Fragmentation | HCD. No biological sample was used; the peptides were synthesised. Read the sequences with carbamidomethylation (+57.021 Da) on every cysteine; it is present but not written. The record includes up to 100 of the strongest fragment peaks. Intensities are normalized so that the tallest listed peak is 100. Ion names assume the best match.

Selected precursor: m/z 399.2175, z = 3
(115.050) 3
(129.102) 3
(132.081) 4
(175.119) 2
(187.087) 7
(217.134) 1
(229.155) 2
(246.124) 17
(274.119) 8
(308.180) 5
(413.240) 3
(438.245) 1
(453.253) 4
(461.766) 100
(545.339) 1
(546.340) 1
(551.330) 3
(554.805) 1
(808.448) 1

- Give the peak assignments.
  {"y1": 175.119, "y6++": 413.240, "y7++": 461.766, "y7+++": 308.180, "y8++": 554.805, "b2": 274.119, "y6-NH3": 808.448, "y7-NH3++": 453.253, "a2": 246.124}

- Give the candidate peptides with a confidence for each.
  SWPFLRSFR
Estimated probability: 0.99